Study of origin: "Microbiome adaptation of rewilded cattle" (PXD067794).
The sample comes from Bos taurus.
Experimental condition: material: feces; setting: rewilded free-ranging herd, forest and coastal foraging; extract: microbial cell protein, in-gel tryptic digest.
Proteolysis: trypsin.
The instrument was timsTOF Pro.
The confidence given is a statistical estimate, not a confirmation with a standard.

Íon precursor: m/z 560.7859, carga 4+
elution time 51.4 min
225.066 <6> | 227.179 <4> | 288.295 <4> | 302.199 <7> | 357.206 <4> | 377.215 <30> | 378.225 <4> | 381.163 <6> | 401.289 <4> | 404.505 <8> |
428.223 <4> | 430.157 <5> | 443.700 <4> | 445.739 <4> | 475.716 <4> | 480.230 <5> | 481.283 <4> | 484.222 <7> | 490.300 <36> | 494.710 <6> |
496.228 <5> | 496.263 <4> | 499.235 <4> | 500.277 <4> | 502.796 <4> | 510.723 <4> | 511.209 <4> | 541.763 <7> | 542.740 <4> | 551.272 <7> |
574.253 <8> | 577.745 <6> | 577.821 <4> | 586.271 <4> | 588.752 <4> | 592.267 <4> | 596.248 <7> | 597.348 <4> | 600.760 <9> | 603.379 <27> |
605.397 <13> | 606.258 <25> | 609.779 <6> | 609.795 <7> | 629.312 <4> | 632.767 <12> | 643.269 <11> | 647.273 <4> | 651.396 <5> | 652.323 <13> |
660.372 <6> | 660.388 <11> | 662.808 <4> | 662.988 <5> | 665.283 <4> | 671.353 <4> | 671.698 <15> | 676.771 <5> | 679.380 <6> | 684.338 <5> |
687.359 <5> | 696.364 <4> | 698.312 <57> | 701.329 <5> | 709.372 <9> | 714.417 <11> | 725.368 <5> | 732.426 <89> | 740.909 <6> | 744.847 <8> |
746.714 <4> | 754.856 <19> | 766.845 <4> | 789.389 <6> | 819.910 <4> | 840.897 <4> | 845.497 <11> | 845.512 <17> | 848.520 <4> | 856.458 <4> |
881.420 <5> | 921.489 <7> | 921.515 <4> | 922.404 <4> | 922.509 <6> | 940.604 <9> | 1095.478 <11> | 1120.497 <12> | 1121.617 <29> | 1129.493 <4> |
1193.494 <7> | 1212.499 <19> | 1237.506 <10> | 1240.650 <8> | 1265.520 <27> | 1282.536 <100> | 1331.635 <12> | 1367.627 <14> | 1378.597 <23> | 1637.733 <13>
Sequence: KSM[+15.9949]KGM[+15.9949]GTNEDALIEILTTR - strong
Modified residues: oxidation on M3 and oxidation on M6; Formula: C92H162N26O34S2; Monoisotopic mass: 2239.1188 Da; Mass error: -1.9 ppm; Share of listed intensity explained: 52%; Backbone bonds with an ion: 8 of 19; Neutral mass: 2239.114 Da; Stretches of unproven order: K1-N9, E10-D11, T18-R20
Peaks accounted for: {"1282.54": "b12", "732.43": "y6", "698.31": "b13^2", "490.30": "y4", "377.22": "y3", "1265.52": "b12-NH3", "603.38": "y5", "606.26": "b11^2", "1378.60": "b13-NH3", "754.86": "b14^2", "845.51": "y7", "1637.73": "b15", "1331.64": "b13-CH4SO", "632.77": "b12-H2O^2", "714.42": "y6-H2O", "404.51": "b11^3", "302.20": "y5^2", "484.22": "b9^2", "1193.49": "b11-H2O", "789.39": "b8-CH4SO", "430.16": "internal-NEDA", "475.72": "b9-NH3^2"}